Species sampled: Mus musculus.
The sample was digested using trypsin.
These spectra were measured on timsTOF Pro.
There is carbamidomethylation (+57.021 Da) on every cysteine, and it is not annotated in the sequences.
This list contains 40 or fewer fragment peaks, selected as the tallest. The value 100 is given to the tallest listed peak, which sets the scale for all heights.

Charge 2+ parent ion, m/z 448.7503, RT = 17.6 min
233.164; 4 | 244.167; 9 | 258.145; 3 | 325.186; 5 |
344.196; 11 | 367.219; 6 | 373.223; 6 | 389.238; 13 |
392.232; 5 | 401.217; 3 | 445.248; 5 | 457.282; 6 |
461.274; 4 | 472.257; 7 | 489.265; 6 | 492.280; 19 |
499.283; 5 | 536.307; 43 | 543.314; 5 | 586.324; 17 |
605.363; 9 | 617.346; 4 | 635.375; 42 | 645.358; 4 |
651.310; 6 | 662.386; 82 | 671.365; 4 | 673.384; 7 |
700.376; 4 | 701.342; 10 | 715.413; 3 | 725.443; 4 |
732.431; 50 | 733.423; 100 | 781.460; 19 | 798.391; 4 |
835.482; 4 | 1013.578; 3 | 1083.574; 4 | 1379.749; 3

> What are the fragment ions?
| m/z | ion |
|---|---|
| 244.167 | y2 +PK |
| 492.280 | y4 +TF |
| 605.363 | y5 +L |
| 662.386 | y6 +G |
| 733.423 | y7 +A |
| 367.219 | y7(2+) |
| 373.223 | y3-18 |
| 645.358 | y6-17 |
| 715.413 | y7-18 |

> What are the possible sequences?
- YAGLTFPK - 99%